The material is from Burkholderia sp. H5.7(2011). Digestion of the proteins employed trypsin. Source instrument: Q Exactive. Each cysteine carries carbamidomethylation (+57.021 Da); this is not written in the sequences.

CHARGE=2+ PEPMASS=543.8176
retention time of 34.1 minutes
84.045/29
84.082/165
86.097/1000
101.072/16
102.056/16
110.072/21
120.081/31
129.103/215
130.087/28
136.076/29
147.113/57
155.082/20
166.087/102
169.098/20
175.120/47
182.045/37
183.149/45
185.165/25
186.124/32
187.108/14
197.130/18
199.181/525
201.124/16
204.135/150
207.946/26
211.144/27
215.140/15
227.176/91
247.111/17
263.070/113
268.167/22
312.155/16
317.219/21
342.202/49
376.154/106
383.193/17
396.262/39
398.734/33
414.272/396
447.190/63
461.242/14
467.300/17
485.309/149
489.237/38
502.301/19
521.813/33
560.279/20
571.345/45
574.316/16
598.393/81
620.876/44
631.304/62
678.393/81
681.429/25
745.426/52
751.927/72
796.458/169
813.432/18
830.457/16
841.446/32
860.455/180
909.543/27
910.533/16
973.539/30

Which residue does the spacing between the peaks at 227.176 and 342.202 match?
Gap: 115.026 | Match: aspartate (D) | Residue mass: 115.027

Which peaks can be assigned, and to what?
imm L/I (86.097), a2 (199.181), y4 (414.272), y1-H2O (129.103), y8 (860.455), y8-CH4SO (796.458), imm K-NH3 (84.082), y2 (204.135), y5 (485.309), DM(ox) internal (263.070), IDM(ox) internal (376.154), b2 (227.176), y6 (598.393), DM(ox)IA internal (447.190), y1 (147.113), y7 (745.426), b3 (342.202), PI-CO internal (183.149), y4-H2O (396.262), b4 (489.237), y2-H2O (186.124), y9 (973.539), y1-NH3 (130.087), y9-CH4SO (909.543), PI internal (211.144), y7-CH4SO (681.429), PIG internal (268.167), y3 (317.219), AP internal (169.098), a4 (461.242), y2-NH3 (187.108)

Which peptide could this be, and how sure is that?
IIDM(ox)IAPIGK
Match confidence: 0.99